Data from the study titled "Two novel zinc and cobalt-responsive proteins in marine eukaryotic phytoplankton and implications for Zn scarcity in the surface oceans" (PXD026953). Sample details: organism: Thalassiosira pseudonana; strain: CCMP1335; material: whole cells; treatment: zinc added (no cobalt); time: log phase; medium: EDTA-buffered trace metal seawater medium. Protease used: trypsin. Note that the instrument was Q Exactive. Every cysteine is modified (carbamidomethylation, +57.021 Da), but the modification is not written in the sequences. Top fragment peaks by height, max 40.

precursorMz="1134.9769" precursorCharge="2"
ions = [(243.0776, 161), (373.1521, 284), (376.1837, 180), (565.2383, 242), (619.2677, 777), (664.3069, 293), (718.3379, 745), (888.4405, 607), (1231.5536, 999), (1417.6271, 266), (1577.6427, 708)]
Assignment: WGEGYVCADGNGDGIVDQNDK
Match confidence: 90%
PTMs: only the fixed ones
Theoretical neutral mass: 2267.9389 Da
Matched intensity: 87%
Cleavages seen: 8 of 20
Neutral mass: 2267.939 Da
Marked peaks: 373.1521 [b3]; 376.1837 [y3]; 619.2677 [y5]; 718.3379 [y6]; 888.4405 [y8]; 1231.5536 [y12]; 1417.6271 [y14]; 1577.6427 [y15]